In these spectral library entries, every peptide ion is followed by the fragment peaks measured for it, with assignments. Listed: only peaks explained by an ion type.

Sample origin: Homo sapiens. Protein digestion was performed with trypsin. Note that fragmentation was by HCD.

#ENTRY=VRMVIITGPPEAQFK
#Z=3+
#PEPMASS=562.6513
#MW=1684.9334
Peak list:
• 120.0808 / 10 = b2-NH3²⁺
• 127.0863 / 12 = int GP-CO
• 129.1021 / 26 = y1-H2O
• 147.1131 / 14 = y1
• 155.0808 / 9 = int GP
• 294.1811 / 7 = y2
• 360.1902 / 11 = y6²⁺
• 408.7144 / 69 = y7²⁺
• 422.2395 / 12 = y3
• 458.2937 / 7 = a4
• 486.2845 / 28 = b4
• 493.2746 / 11 = y4
• 523.2473 / 8 = int PPEAQ
• 571.3724 / 14 = a5
• 599.3715 / 97 = b5
• 712.4517 / 27 = b6
• 719.3702 / 100 = y6
• 813.5028 / 8 = b7
• 816.4269 / 49 = y7
• 870.5272 / 57 = b8
• 873.4422 / 14 = y8
• 974.4877 / 26 = y9
Assignment confidence: confident, 99%

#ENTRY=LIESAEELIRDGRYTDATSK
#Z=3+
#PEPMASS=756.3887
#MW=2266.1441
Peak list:
• 102.0552 / 4 = immonium E
• 129.1024 / 20 = y1-H2O
• 130.0864 / 10 = y1-NH3
• 147.1129 / 20 = y1
• 199.0715 / 6 = int ES-H2O
• 199.1806 / 100 = a2
• 217.0821 / 4 = int ES
• 227.1755 / 31 = b2
• 234.1445 / 10 = y2
• 356.2190 / 4 = b3
• 406.2300 / 11 = y4
• 499.7489 / 31 = y9²⁺
• 680.9973 / 5 = y18³⁺
• 718.6932 / 11 = y19³⁺
• 748.3965 / 4 = y13²⁺
• 750.3862 / 9 = parent-H2O³⁺
• 812.9214 / 5 = y14²⁺
• 877.4404 / 5 = y15²⁺
• 912.9671 / 8 = y16²⁺
• 931.4694 / 15 = b16²⁺
• 947.4733 / 4 = y17-H2O²⁺
• 947.9619 / 8 = y17-NH3²⁺
• 956.4744 / 30 = y17²⁺
• 956.9708 / 39 = y17²⁺ isotope
• 998.4916 / 6 = y9
• 1011.9917 / 20 = y18-H2O²⁺
• 1012.4889 / 28 = y18-NH3²⁺
• 1017.5126 / 7 = b18²⁺
• 1020.9977 / 93 = y18²⁺
• 1069.0277 / 5 = y19-NH3²⁺
• 1077.5389 / 16 = y19²⁺
• 1078.0394 / 25 = y19²⁺ isotope
• 1269.6720 / 10 = b11
Assignment confidence: confident, 99%

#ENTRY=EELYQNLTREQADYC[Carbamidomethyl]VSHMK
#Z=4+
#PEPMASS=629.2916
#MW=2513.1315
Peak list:
• 101.0717 / 9 = immonium Q
• 102.0553 / 11 = a1
• 110.0718 / 21 = immonium H
• 129.1026 / 15 = y1-H2O
• 130.0865 / 10 = y1-NH3
• 133.0435 / 5 = immonium C(cam)
• 136.0760 / 100 = immonium Y
• 147.1130 / 17 = y1
• 215.1391 / 6 = int LT
• 231.0979 / 16 = a2
• 241.0818 / 13 = b2-H2O
• 259.0924 / 16 = b2
• 278.1536 / 8 = y2
• 292.1295 / 12 = int YQ
• 354.1668 / 12 = b3-H2O
• 415.2146 / 6 = y3
• 462.7061 / 6 = y7²⁺
• 502.2441 / 14 = y4
• 601.3132 / 13 = y5
• 761.3417 / 16 = y6
• 812.8655 / 14 = y13²⁺
• 869.4132 / 11 = y14²⁺
• 917.9135 / 5 = y15-NH3²⁺
• 924.4097 / 7 = y7
• 926.4282 / 18 = y15²⁺
• 981.9478 / 6 = y16-NH3²⁺
• 982.4474 / 8 = y16-NH3²⁺ isotope
• 990.4552 / 7 = y16²⁺
• 990.9617 / 9 = y16²⁺ isotope
Assignment confidence: confident, 99%